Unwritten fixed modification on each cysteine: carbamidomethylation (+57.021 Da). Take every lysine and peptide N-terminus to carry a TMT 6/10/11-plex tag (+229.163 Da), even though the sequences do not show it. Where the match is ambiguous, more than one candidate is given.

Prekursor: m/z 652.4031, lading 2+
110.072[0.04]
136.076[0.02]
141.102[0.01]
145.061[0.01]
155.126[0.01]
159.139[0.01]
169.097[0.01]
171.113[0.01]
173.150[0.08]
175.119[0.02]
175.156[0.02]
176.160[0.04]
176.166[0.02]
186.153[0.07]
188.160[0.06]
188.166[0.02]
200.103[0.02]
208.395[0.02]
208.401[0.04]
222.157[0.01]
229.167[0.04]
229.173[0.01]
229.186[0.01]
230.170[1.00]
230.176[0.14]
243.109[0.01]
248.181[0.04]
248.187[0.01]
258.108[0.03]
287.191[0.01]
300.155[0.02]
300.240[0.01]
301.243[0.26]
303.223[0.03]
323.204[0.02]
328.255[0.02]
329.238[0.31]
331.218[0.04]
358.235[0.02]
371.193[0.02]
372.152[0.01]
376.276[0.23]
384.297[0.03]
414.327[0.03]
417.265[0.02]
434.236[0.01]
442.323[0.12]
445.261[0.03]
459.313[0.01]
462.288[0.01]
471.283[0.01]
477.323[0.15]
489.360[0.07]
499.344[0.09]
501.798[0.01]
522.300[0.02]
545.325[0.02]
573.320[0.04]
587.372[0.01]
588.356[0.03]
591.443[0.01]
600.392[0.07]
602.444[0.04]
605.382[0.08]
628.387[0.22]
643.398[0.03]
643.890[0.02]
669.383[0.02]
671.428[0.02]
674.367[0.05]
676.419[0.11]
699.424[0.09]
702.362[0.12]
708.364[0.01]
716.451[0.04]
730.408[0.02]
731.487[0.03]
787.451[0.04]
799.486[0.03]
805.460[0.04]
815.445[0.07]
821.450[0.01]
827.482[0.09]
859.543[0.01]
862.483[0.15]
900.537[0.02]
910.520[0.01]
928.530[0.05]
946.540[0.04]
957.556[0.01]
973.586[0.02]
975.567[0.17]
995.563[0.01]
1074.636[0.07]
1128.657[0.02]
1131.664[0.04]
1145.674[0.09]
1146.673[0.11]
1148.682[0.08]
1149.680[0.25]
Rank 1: VLGEAQTK (confidence 99%)
Calculated mass: 1302.7913 Da | Error: +0.3 ppm | Share of listed intensity explained: 59% | Backbone bonds with an ion: 7 of 7 | Protein's organism: Homo sapiens | Observed mass: 1302.792 Da | Order not fixed by the main ion series: none
Fragment assignments: intact tag (230.17); b1 (329.24); a1 (301.24); y1 (376.28); b4 (628.39); y7 (975.57); y2 (477.32); y6 (862.48); b2 (442.32); y4 (676.42); b6 (827.48); b5 (699.42); b3 (499.34); y3 (605.38); a4 (600.39); b7 (928.53); y5-H2O (787.45); y5 (805.46); y3-NH3 (588.36); p-H2O++ (643.40); a2 (414.33); int GEA (258.11); a6 (799.49); p-NH3++ (643.89); a7 (900.54); a5 (671.43); int LGEA (371.19); int LGE (300.16); y7-H2O (957.56); y2-H2O (459.31); y3-H2O (587.37); b7-H2O (910.52)

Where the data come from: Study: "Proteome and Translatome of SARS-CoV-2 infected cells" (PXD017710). Sample species: Homo sapiens. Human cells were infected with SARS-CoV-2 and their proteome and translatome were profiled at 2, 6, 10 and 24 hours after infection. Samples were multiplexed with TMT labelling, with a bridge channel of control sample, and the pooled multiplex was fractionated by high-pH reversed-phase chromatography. Sample conditions: run type: fraction series; material: cells; fraction: 4. Proteolysis: trypsin. The peptide ions were fragmented by HCD; the mass spectrometer was Q Exactive HF.